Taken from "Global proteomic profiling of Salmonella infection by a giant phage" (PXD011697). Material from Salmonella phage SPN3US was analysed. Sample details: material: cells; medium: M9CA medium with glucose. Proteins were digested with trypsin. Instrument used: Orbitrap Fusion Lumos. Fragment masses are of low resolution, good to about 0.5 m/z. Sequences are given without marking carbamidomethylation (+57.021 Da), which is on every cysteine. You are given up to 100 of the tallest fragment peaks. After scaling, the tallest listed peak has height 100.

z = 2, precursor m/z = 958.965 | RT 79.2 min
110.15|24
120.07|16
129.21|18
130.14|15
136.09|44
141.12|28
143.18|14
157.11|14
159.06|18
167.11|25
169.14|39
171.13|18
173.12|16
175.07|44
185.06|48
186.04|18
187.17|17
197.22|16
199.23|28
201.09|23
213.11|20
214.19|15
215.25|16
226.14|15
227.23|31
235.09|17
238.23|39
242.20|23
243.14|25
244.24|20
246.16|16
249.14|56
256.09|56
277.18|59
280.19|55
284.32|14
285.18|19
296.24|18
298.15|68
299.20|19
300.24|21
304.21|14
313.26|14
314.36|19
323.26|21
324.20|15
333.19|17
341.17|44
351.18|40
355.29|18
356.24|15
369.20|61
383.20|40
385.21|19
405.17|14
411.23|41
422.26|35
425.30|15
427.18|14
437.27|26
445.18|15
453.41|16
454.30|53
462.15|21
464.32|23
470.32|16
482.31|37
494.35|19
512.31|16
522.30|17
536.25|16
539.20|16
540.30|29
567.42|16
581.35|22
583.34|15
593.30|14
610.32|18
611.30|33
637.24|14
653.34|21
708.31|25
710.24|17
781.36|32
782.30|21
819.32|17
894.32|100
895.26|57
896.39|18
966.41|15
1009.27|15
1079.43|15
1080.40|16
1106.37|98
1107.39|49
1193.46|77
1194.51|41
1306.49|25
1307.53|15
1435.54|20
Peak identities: 894.32: y(7)+, 1106.37: y(9)+, 1193.46: y(10)+, 369.20: b(4)+, 895.26: y(7)+ iso1, 256.09: b(3)+, 454.30: a(5)+, 1107.39: y(9)+ iso1, 341.17: a(4)+, 175.07: y(1)+, 1194.51: y(10)+ iso1, 351.18: b(4)-H2O+, 169.14: b(2)+, 482.31: b(5)+, 422.26: y(3)+, 611.30: b(6)+, 141.12: a(2)+, 1306.49: y(11)+, 708.31: y(6)+, 464.32: b(5)-H2O+, 1435.54: y(12)+, 159.06: Imm-W, 536.25: y(4)+, 583.34: a(6)+, 1307.53: y(11)+ iso1, 1009.27: y(8)+, 157.11: y(1)-H2O+, 593.30: b(6)-H2O+, 637.24: y(5)+
Assignment: APSLLQ(deam)LSPDWATNSCR
Estimated confidence: 90%
Modifications: deamidation on Q6
Monoisotopic mass: 1915.9098 Da
Backbone bonds with an ion: 14 of 16